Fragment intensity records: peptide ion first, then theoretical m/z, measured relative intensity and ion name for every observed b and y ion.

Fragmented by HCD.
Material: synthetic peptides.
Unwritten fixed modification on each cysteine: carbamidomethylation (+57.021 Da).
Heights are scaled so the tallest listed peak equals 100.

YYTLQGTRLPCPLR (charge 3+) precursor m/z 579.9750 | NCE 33
(175.119 : 10) (y1)
(327.134 : 10) (b2)
(385.256 : 3) (y3)
(428.182 : 4) (b3)
(506.790 : 2) (y8^2)
(535.300 : 22) (y9^2)
(599.330 : 30) (y10^2)
(642.339 : 7) (y5)
(655.872 : 26) (y11^2)
(706.396 : 100) (y12^2)
(755.423 : 3) (y6)
(787.927 : 24) (y13^2)

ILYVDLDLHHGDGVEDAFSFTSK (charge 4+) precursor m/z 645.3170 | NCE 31
(147.113 : 27) (y1)
(227.175 : 72) (b2)
(234.145 : 24) (y2)
(335.193 : 33) (y3)
(358.684 : 6) (y6^2)
(390.239 : 23) (b3)
(482.261 : 26) (y4)
(569.293 : 100) (y5)
(610.327 : 7) (b10^2)
(716.361 : 76) (y6)
(724.862 : 8) (b13^2)
(748.836 : 9) (y14^2)
(774.396 : 23) (b14^2)
(787.398 : 22) (y7)
(832.445 : 6) (b7)
(896.431 : 43) (b16^2)
(902.425 : 28) (y8)
(931.950 : 20) (b17^2)
(1031.468 : 22) (y9)
(1045.477 : 15) (y19^2)

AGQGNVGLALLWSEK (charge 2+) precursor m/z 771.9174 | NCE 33
(129.066 : 11) (b2)
(147.113 : 12) (y1)
(257.124 : 13) (b3)
(276.155 : 9) (y2)
(314.146 : 9) (b4)
(363.187 : 51) (y3)
(428.189 : 8) (b5)
(527.257 : 19) (b6)
(549.267 : 59) (y4)
(584.279 : 1) (b7)
(662.351 : 35) (y5)
(697.363 : 3) (b8)
(736.399 : 2) (y14^2)
(768.400 : 3) (b9)
(775.435 : 21) (y6)
(846.472 : 33) (y7)
(881.484 : 2) (b10)
(959.556 : 14) (y8)
(994.568 : 2) (b11)
(1016.578 : 100) (y9)
(1115.646 : 21) (y10)
(1229.689 : 9) (y11)
(1286.710 : 20) (y12)

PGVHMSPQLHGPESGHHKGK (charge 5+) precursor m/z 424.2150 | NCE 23
(196.108 : 20) (b4^2)
(204.134 : 13) (y2)
(235.148 : 20) (y4^2)
(261.628 : 13) (b5^2)
(305.144 : 53) (b6^2)
(332.229 : 7) (y3)
(345.177 : 13) (y10^3)
(362.183 : 27) (b10^3)
(375.704 : 13) (y7^2)
(381.191 : 13) (b11^3)
(390.864 : 7) (y11^3)
(391.209 : 60) (b4)
(417.700 : 27) (b8^2)
(469.288 : 13) (y4)
(488.752 : 20) (y9^2)
(503.595 : 100) (y14^3)
(517.262 : 60) (y10^2)
(532.606 : 47) (y15^3)
(576.286 : 7) (y16^3)
(585.792 : 13) (y11^2)
(754.889 : 7) (y14^2)
(756.357 : 7) (b15^2)
(834.393 : 7) (b8)

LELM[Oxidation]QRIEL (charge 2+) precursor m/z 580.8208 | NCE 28
(132.102 : 8) (y1)
(243.134 : 100) (b2)
(261.145 : 4) (y2)
(356.218 : 12) (b3)
(374.229 : 2) (y3)
(394.210 : 25) (b6^2)
(403.215 : 4) (y6^2)
(450.752 : 8) (b7^2)
(459.758 : 33) (y7^2)
(503.253 : 5) (b4)
(515.273 : 20) (b8^2)
(524.279 : 3) (y8^2)
(530.330 : 12) (y4)
(631.312 : 1) (b5)
(658.388 : 36) (y5)
(787.413 : 25) (b6)
(805.424 : 41) (y6)
(900.497 : 16) (b7)
(918.508 : 69) (y7)
(1029.540 : 9) (b8)
(1047.550 : 20) (y8)

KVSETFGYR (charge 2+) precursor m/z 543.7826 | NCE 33
(175.119 : 5) (y1)
(228.171 : 7) (b2)
(395.204 : 4) (y3)
(542.272 : 6) (y4)
(643.320 : 16) (y5)
(772.362 : 9) (y6)
(859.394 : 100) (y7)
(958.463 : 38) (y8)

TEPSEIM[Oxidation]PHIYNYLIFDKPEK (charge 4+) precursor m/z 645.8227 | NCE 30
(147.113 : 12) (y1)
(231.098 : 79) (b2)
(251.155 : 2) (y4^2)
(276.155 : 2) (y2)
(373.208 : 52) (y3)
(382.203 : 16) (y6^2)
(438.745 : 16) (y7^2)
(495.287 : 2) (y8^2)
(501.303 : 39) (y4)
(616.330 : 23) (y5)
(751.714 : 8) (y18^3)
(763.398 : 100) (y6)
(771.914 : 3) (y12^2)
(784.064 : 63) (y19^3)
(840.443 : 7) (y13^2)
(876.483 : 76) (y7)
(888.970 : 32) (y14^2)
(962.487 : 12) (y15^2)
(989.567 : 17) (y8)
(1019.029 : 7) (y16^2)
(1083.551 : 9) (y17^2)
(1127.067 : 21) (y18^2)
(1152.630 : 6) (y9)
(1266.673 : 6) (y10)
(1429.736 : 9) (y11)

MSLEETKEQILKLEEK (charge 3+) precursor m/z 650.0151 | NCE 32
(147.113 : 21) (y1)
(219.080 : 54) (b2)
(276.155 : 39) (y2)
(323.692 : 2) (y5^2)
(332.164 : 9) (b3)
(380.234 : 4) (y6^2)
(405.198 : 19) (y3)
(436.776 : 2) (y7^2)
(461.206 : 6) (b4)
(500.806 : 2) (y8^2)
(518.282 : 38) (y4)
(538.750 : 2) (b9^2)
(565.327 : 7) (y9^2)
(590.249 : 2) (b5)
(629.374 : 17) (y10^2)
(646.377 : 37) (y5)
(679.898 : 47) (y11^2)
(691.297 : 1) (b6)
(744.419 : 49) (y12^2)
(759.461 : 37) (y6)
(772.424 : 3) (b13^2)
(808.941 : 85) (y13^2)
(819.392 : 3) (b7)
(836.945 : 5) (b14^2)
(865.483 : 69) (y14^2)
(872.545 : 17) (y7)
(901.466 : 3) (b15^2)
(908.999 : 100) (y15^2)
(948.434 : 4) (b8)
(1000.604 : 13) (y8)
(1076.493 : 7) (b9)
(1129.646 : 22) (y9)
(1189.577 : 3) (b10)
(1257.741 : 6) (y10)
(1302.661 : 3) (b11)
(1358.789 : 4) (y11)
(1487.832 : 1) (y12)
(1543.840 : 1) (b13)

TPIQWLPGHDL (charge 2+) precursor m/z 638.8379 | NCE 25
(199.108 : 11) (b2)
(247.129 : 3) (y2)
(312.192 : 15) (b3)
(384.188 : 7) (y3)
(440.250 : 21) (b4)
(441.209 : 3) (y4)
(515.777 : 25) (b9^2)
(538.262 : 100) (y5)
(539.788 : 7) (y9^2)
(573.291 : 40) (b10^2)
(588.314 : 21) (y10^2)
(626.330 : 17) (b5)
(651.346 : 29) (y6)
(739.414 : 38) (b6)
(837.425 : 28) (y7)
(893.488 : 6) (b8)
(965.484 : 21) (y8)
(1030.547 : 3) (b9)
(1078.568 : 12) (y9)

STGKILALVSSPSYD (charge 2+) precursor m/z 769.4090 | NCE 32
(189.087 : 3) (b2)
(297.108 : 34) (y2)
(374.203 : 6) (b4)
(384.140 : 6) (y3)
(392.750 : 3) (b8^2)
(442.284 : 4) (b9^2)
(481.193 : 100) (y4)
(487.287 : 15) (b5)
(568.225 : 15) (y5)
(600.372 : 15) (b6)
(655.257 : 3) (y6)
(671.409 : 21) (b7)
(754.325 : 3) (y7)
(784.493 : 28) (b8)
(867.409 : 2) (y8)
(883.561 : 20) (b9)
(970.593 : 6) (b10)
(1057.625 : 9) (b11)
(1241.710 : 2) (b13)

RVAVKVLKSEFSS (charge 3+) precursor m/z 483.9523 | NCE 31
(106.050 : 89) (y1)
(193.082 : 69) (y2)
(327.227 : 78) (b6^2)
(383.769 : 16) (b7^2)
(426.282 : 100) (b4)
(447.816 : 25) (b8^2)
(491.332 : 19) (b9^2)
(554.377 : 83) (b5)
(555.853 : 36) (b10^2)
(629.388 : 98) (b11^2)
(653.446 : 17) (b6)
(672.904 : 76) (b12^2)
(684.320 : 21) (y6)
(766.530 : 21) (b7)
(797.404 : 34) (y7)
(894.625 : 9) (b8)
(896.472 : 16) (y8)
(981.657 : 8) (b9)

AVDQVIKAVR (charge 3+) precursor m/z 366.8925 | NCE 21
(171.113 : 7) (b2)
(343.240 : 2) (y6^2)
(345.224 : 3) (y3)
(407.269 : 6) (y7^2)
(464.782 : 100) (y8^2)
(473.319 : 4) (y4)
(514.317 : 22) (y9^2)
(586.404 : 6) (y5)
(685.472 : 5) (y6)